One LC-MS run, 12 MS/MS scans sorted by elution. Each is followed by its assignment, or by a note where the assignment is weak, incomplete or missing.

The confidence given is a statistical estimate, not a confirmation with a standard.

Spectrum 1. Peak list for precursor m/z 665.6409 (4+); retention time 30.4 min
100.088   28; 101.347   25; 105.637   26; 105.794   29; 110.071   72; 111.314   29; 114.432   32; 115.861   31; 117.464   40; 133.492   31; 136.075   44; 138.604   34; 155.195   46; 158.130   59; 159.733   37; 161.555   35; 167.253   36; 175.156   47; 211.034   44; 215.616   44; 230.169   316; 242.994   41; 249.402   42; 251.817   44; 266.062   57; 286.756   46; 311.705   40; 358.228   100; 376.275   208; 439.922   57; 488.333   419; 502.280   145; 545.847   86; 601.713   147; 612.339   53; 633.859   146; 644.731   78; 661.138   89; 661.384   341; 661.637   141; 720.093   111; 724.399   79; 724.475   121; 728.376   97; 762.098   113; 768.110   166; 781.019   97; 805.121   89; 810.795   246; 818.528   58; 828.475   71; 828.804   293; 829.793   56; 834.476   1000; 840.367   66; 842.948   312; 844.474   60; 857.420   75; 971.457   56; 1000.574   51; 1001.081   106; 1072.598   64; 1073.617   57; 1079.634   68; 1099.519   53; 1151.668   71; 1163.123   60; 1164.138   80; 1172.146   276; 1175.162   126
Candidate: [TMT6plex]-QGSPEENQIK[TMT6plex]DEK[TMT6plex]IK[TMT6plex] [0.99]
Molecular formula: C105[13C]16H203N25[15N]4O36
Cleavages seen: 11 of 14
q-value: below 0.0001
Protein: Caldesmon 1 (CALD1, A0ABI7WWD2)
Assigned peaks:
mz,ion
488.333,y4²⁺
661.384,precursor-NH3⁴⁺
230.169,cleaved tag
842.948,b11²⁺
376.275,y1
768.110,y14³⁺
601.713,y9³⁺
502.280,b3
661.637,precursor-NH3⁴⁺ M+1
724.475,y6²⁺
762.098,b14³⁺
720.093,y12³⁺
358.228,b1
728.376,b5
781.019,y7²⁺
661.138,precursor-H2O⁴⁺
545.847,y5²⁺
724.399,b13³⁺
644.731,y10³⁺
857.420,b6
1151.668,y14²⁺
1079.634,y12²⁺
971.457,b7
1099.519,b8

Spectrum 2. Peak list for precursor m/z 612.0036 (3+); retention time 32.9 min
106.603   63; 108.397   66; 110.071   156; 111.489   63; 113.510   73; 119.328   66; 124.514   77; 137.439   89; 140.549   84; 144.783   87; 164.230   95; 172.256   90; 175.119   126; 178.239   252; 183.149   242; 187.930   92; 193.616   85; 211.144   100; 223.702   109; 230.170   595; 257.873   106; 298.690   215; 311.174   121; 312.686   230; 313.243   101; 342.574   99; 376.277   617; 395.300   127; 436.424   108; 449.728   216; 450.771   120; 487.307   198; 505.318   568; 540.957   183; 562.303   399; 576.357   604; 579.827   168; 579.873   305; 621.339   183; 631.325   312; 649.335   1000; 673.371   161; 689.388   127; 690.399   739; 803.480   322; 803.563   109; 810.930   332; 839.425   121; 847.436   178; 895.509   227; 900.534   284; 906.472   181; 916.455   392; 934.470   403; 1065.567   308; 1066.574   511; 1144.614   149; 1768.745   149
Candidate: [TMT6plex]-SSTGSPTSPLNAEK[TMT6plex] [0.99]
Molecular formula: C72[13C]8H134N18[15N]2O28
Cleavages seen: 9 of 13
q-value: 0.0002
Protein: Myosin light chain kinase, smooth muscle (MYLK, A0ABI7XV90)
Assigned peaks:
mz,ion
649.335,b5
690.399,y4
376.277,y1
576.357,y3
230.170,cleaved tag
505.318,y2
934.470,b8
562.303,b4
916.455,b8-H2O
803.480,y5
631.325,b5-H2O
900.534,y6
183.149,internal-PL-CO
487.307,y2-H2O
621.339,a5
906.472,a8
847.436,b7
673.371,y4-NH3
1144.614,b10
450.771,y6²⁺
211.144,internal-PL

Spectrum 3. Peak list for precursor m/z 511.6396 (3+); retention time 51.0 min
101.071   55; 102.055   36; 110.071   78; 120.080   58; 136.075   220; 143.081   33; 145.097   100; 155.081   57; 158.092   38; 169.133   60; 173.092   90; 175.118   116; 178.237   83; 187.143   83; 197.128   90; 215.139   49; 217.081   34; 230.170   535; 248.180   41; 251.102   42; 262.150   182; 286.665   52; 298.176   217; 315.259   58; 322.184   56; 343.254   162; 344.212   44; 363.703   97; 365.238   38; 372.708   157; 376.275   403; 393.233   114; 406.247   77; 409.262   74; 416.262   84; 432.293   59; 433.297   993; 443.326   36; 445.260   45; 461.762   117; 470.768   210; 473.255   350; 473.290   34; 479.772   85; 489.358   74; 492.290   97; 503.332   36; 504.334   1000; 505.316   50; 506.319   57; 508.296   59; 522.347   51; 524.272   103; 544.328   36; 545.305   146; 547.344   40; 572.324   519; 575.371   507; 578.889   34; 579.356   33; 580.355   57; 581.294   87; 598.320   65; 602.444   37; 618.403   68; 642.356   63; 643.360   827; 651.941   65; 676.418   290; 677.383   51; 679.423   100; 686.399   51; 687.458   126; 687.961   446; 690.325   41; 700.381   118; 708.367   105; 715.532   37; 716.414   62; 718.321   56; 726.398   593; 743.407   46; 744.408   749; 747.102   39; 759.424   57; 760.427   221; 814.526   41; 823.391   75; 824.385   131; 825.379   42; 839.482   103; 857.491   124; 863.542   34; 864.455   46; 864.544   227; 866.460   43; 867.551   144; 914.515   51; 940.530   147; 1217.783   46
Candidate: [TMT6plex]-NEVATLTAAGK[TMT6plex] [0.99]
Molecular formula: C61[13C]8H119N15[15N]2O21
Cleavages seen: 10 of 10
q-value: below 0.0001
Protein: ATP synthase subunit gamma (ATP5F1C, A0ABI7YGW2)
Assigned peaks:
mz,ion
504.334,y3
433.297,y2
643.360,b4
744.408,b5
726.398,b5-H2O
230.170,cleaved tag
572.324,b3
575.371,y4
376.275,y1
473.255,b2
676.418,y5
940.530,b7-H2O
857.491,b6
839.482,b6-H2O
145.097,internal-AT-CO
197.128,internal-TL-H2O
173.092,internal-AT
187.143,internal-TL-CO
716.414,a5
155.081,internal-AT-H2O
215.139,internal-TL
445.260,a2
344.212,b1
102.055,E immonium
544.328,a3
143.081,internal-AA

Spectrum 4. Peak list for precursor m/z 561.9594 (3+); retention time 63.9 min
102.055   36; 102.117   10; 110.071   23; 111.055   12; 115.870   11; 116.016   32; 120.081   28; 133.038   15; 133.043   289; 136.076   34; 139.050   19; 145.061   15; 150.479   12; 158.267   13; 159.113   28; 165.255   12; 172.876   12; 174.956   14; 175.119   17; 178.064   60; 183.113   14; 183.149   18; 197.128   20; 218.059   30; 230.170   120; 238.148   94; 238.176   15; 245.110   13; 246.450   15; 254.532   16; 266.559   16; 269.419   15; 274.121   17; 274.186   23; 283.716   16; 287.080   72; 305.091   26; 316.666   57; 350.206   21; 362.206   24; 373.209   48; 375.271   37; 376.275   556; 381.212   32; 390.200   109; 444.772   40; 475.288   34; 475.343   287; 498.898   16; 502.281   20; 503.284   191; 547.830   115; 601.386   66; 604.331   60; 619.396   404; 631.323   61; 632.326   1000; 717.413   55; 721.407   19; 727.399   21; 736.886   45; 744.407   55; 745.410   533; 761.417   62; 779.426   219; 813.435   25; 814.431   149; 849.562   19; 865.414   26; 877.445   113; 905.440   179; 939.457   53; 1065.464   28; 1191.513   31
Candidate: [TMT6plex]-C[Carbamidomethyl]IELC[Carbamidomethyl]C[Carbamidomethyl]GSVK[TMT6plex] [0.99]
Molecular formula: C64[13C]8H124N16[15N]2O21S3
Cleavages seen: 8 of 9
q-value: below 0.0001
Protein: Sodium/potassium-transporting ATPase subunit alpha (ATP1A1, A0ABI8A2Q4)
Assigned peaks:
mz,ion
632.326,b3
376.275,y1
745.410,b4
619.396,y4
133.043,C(cam) immonium
475.343,y2
779.426,y5
503.284,b2
905.440,b5
230.170,cleaved tag
877.445,a5
390.200,b1
287.080,internal-C[Carbamidomethyl]GS-H2O
601.386,y4-H2O
761.417,y5-H2O
604.331,a3
717.413,a4
939.457,y6
102.055,E immonium
475.288,a2
381.212,y5-H2O²⁺
1191.513,b8-H2O
218.059,internal-C[Carbamidomethyl]G
1065.464,b6
305.091,internal-C[Carbamidomethyl]GS
362.206,a1
727.399,b4-H2O
274.121,internal-LC[Carbamidomethyl]
238.176,y2²⁺
145.061,internal-GS

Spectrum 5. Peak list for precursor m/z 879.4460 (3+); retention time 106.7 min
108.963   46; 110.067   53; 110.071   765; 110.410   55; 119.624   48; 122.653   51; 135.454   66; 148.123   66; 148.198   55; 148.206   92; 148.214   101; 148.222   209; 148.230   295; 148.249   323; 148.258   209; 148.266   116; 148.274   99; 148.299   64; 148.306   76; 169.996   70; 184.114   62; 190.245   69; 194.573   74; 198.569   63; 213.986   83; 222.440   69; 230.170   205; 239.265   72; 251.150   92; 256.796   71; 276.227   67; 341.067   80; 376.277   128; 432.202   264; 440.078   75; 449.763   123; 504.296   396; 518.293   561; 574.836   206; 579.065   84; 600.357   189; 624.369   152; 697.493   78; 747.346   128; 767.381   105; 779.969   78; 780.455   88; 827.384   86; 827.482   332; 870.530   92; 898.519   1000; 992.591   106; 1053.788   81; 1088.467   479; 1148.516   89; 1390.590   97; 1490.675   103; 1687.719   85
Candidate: [TMT6plex]-LQELNAHIVVSDPEDVTDC[Carbamidomethyl]PR [0.90]
Molecular formula: C109[13C]4H183N30[15N]O39S
Cleavages seen: 9 of 20
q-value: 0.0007
Protein: protein kinase C (PKN2, A0ABI7YXM7)
Assigned peaks:
mz,ion
898.519,b6
110.071,H immonium
518.293,b7²⁺
1088.467,y9
827.482,b5
432.202,y3
574.836,b8²⁺
230.170,cleaved tag
600.357,b3
624.369,b9²⁺
747.346,y6
251.150,internal-HI
870.530,a6

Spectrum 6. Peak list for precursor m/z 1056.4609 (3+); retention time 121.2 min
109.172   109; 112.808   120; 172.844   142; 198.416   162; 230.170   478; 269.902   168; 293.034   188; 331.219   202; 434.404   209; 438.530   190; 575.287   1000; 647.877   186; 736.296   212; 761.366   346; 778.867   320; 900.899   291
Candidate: [TMT6plex]-ETDWPFC[Carbamidomethyl]SDEDWNYK[TMT6plex]C[Carbamidomethyl]PSGC[Carbamidomethyl]R [0.90]
Molecular formula: C131[13C]8H197N33[15N]2O44S3
Cleavages seen: 4 of 20
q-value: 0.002
Protein: Fibrinogen alpha chain (FGA, A0ABI7Z0H7)
Assigned peaks:
mz,ion
575.287,b3
230.170,cleaved tag
761.366,b4
778.867,y10²⁺
900.899,y12²⁺
331.219,a1

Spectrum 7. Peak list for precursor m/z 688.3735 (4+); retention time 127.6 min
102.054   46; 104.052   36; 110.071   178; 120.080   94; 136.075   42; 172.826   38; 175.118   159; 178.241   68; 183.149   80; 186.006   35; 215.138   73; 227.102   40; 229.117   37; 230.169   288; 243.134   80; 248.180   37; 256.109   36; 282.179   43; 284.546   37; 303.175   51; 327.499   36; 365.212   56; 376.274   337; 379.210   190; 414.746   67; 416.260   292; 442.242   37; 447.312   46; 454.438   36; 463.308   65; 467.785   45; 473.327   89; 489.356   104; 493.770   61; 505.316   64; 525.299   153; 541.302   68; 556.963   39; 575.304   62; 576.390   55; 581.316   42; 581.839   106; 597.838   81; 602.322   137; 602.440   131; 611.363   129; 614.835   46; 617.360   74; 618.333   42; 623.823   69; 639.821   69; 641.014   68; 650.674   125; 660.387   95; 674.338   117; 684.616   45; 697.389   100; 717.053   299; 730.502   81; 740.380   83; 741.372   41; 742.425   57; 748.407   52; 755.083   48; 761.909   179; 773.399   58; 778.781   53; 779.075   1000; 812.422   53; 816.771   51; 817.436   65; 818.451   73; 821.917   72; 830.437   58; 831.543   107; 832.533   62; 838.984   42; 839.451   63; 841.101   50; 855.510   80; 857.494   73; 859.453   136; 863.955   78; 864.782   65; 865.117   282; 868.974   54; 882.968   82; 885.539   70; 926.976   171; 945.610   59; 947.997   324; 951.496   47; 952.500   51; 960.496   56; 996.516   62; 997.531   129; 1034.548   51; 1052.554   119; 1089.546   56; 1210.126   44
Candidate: [TMT6plex]-GEAGGRVPAGLAQELERLDADLQR [0.99]
Molecular formula: C113[13C]4H197N36[15N]O39
Cleavages seen: 14 of 23
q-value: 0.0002
Protein: Multimerin 2 (MMRN2, A0ABI7WMI4)
Assigned peaks:
mz,ion
779.075,b21³⁺
947.997,y17²⁺
717.053,b19³⁺
416.260,y3
230.169,cleaved tag
379.210,b6²⁺
761.909,b14²⁺
175.118,y1
602.322,y5
859.453,b23³⁺
997.531,y18²⁺
697.389,b13²⁺
740.380,b6-NH3
882.968,b16²⁺
597.838,b11²⁺
243.134,internal-EL
863.955,y15²⁺
215.138,internal-EL-CO
818.451,b15²⁺
641.014,b17³⁺
541.302,b10²⁺
839.451,b7-NH3
493.770,y8²⁺
830.437,y7
812.422,y7-H2O
952.500,b17-NH3²⁺
303.175,y2
816.771,b22³⁺
614.835,y10²⁺
102.054,E immonium
229.117,internal-LD

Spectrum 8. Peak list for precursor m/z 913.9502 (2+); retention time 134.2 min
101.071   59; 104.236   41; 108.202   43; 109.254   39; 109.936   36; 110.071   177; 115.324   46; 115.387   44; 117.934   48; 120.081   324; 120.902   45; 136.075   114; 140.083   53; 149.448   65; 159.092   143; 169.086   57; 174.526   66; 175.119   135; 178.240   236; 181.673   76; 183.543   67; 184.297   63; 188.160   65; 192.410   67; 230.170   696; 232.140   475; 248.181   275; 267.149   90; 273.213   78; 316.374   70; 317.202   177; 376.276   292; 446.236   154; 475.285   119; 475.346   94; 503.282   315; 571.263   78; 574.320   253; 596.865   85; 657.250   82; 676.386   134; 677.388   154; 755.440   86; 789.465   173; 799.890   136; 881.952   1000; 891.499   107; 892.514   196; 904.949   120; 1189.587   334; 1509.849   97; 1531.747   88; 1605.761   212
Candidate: [TMT6plex]-SWAPTFLSM[Oxidation]DVDGR [0.90]
Molecular formula: C78[13C]4H124N19[15N]O25S
Cleavages seen: 6 of 13
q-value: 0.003
Protein: Aminotransferase class I/classII large domain-containing protein (AADAT, A0ABI7WUK7)
Assigned peaks:
mz,ion
881.952,precursor-CH4SO²⁺
230.170,cleaved tag
232.140,y2
1189.587,y11-CH4SO
120.081,F immonium
503.282,b2
574.320,b3
317.202,b1
446.236,y4
159.092,W immonium
175.119,y1
904.949,precursor-H2O²⁺
475.285,a2

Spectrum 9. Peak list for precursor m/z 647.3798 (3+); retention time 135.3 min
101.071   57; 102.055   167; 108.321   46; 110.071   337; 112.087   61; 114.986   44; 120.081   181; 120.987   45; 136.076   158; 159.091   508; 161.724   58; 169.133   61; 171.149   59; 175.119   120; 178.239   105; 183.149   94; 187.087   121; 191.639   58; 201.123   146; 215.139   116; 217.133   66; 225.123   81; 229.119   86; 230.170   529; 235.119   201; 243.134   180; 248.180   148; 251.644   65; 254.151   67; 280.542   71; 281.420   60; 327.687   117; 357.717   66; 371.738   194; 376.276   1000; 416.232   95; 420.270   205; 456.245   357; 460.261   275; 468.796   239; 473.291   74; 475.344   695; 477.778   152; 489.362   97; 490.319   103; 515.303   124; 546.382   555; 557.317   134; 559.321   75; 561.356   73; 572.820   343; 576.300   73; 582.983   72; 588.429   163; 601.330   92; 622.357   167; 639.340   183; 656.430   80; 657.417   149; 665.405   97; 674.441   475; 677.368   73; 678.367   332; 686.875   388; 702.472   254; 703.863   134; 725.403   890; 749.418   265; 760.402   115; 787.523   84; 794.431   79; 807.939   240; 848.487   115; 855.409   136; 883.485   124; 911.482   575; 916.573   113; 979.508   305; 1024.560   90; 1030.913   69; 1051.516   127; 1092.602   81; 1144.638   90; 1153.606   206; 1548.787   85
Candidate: [TMT6plex]-TEPPAWLELQAVK[TMT6plex] [0.99]
Molecular formula: C85[13C]8H148N18[15N]2O24
Cleavages seen: 10 of 12
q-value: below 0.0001
Protein: Myosin VIIB (MYO7B, A0ABI7YG53)
Assigned peaks:
mz,ion
376.276,y1
725.403,b5
475.344,y2
911.482,b6
546.382,y3
230.170,cleaved tag
159.091,W immonium
674.441,y4
460.261,b2
1153.606,b8
102.055,E immonium
657.417,y4-NH3
557.317,b3
883.485,a6
916.573,y6
1024.560,b7
787.523,y5
656.430,y4-H2O
101.071,Q immonium

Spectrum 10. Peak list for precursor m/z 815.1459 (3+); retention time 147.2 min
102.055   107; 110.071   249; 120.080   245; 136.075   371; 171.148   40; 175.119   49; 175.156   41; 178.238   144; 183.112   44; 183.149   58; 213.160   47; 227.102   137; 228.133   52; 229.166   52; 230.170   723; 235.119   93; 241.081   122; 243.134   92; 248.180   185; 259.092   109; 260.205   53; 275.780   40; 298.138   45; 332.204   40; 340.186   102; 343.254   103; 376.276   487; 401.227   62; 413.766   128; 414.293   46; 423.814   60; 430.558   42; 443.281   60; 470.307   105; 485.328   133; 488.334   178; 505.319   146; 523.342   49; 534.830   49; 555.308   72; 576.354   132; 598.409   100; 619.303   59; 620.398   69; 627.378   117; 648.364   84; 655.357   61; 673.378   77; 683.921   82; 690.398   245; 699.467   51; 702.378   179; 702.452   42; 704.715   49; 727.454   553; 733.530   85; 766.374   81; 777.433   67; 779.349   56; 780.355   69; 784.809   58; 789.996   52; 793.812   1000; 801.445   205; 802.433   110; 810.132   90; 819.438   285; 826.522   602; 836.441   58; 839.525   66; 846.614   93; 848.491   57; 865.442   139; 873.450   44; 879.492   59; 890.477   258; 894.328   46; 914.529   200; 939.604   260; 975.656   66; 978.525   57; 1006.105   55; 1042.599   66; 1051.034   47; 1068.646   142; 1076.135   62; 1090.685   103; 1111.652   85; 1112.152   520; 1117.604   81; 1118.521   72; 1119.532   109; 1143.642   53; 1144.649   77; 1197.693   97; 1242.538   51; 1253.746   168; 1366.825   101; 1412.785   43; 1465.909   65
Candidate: [TMT6plex]-GM[Oxidation]GGAFVLVLYDELK[TMT6plex]K[TMT6plex] [0.50]; or [TMT6plex]-GM[Oxidation]GGAFVLVLYDEIK[TMT6plex]K[TMT6plex] [0.50]
Mass alone cannot separate the I and L versions.
Assigned peaks for the first candidate:
mz,ion
793.812,precursor-CH4SO³⁺
230.170,cleaved tag
376.276,y1
136.075,Y immonium
120.080,F immonium
801.445,b7-CH4SO
914.529,b8-CH4SO
702.378,b6-CH4SO
488.334,y4²⁺
1253.746,y6
865.442,b7
627.378,y6²⁺
102.055,E immonium
1090.685,y5
1366.825,y7
846.614,y3
733.530,y2
683.921,y7²⁺
766.374,b6
555.308,b5-CH4SO
975.656,y4
839.525,y10²⁺
1465.909,y8
423.814,y3²⁺
619.303,b5
978.525,b8
789.996,y9²⁺

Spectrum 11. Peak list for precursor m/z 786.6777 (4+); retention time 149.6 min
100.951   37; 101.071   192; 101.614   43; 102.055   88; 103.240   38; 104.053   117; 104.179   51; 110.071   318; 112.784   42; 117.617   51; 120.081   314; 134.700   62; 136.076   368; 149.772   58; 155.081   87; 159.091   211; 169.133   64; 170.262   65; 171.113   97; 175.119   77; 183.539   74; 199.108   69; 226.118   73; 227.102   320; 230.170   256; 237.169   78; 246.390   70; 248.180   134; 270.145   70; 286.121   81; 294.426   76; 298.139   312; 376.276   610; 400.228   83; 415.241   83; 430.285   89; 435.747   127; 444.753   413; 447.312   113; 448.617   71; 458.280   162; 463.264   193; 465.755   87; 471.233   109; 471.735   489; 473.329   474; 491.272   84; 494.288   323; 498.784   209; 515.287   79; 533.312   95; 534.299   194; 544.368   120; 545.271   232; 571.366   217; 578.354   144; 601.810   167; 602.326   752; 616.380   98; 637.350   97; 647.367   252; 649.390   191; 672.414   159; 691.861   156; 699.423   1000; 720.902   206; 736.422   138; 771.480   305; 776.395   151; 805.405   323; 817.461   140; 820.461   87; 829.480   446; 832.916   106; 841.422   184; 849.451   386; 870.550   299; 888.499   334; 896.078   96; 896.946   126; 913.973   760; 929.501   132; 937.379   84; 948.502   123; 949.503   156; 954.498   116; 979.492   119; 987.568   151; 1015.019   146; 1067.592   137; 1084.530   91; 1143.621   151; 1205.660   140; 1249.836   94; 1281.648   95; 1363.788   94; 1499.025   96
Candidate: [TMT6plex]-DLLQPEAAVALLEAQAGTGHVIDPATSAR [0.90]
Molecular formula: C134[13C]4H228N37[15N]O45
Cleavages seen: 9 of 28
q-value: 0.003
Protein: Plectin (PYGM, A0ABI7VTX6)
Assigned peaks:
mz,ion
699.423,b4
602.326,y6
110.071,H immonium
230.170,cleaved tag
571.366,b3
101.071,Q immonium
458.280,b2
776.395,y16²⁺
1205.660,b22-NH3²⁺
1067.592,b8
929.501,y9
1281.648,y13
430.285,a2
102.055,E immonium
175.119,y1

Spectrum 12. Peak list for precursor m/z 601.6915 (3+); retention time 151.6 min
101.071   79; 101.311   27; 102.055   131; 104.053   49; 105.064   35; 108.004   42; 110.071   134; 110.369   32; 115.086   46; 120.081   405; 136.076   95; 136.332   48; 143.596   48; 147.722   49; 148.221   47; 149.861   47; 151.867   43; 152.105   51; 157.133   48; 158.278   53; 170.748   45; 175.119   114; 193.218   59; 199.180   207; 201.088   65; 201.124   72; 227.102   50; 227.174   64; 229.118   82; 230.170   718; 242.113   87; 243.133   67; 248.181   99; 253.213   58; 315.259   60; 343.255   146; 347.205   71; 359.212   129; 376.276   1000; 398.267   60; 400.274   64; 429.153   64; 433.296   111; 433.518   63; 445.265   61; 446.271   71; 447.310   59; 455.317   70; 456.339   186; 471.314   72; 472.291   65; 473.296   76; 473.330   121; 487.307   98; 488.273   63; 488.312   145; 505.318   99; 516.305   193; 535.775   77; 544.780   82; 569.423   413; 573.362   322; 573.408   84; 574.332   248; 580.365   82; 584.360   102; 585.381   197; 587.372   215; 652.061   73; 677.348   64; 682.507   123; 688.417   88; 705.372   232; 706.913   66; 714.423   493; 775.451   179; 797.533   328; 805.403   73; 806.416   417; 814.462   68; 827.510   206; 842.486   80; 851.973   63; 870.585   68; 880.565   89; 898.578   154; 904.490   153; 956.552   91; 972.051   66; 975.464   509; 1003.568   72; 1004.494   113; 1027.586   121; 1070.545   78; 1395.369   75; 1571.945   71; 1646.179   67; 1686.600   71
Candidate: [TMT6plex]-LLLLDTVTMQVTAR [0.99]
Molecular formula: C77[13C]4H144N19[15N]O23S
Cleavages seen: 12 of 13
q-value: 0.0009
Protein: Coatomer subunit gamma (COPG1, A0ABI7WWD7)
Assigned peaks:
mz,ion
230.170,cleaved tag
806.416,y7
569.423,b3
797.533,b5
574.332,y5
705.372,y6
456.339,b2
898.578,b6
343.255,b1
682.507,b4
175.119,y1
880.565,b6-H2O
101.071,Q immonium
347.205,y3
446.271,y4
870.585,a6
315.259,a1
104.053,M immonium

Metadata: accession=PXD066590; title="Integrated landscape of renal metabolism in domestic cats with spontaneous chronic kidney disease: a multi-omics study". The sample analysed here came from Felis catus. Sample details: material: kidney medulla. The proteins underwent trypsin digestion. Spectra were acquired on Orbitrap Fusion Lumos.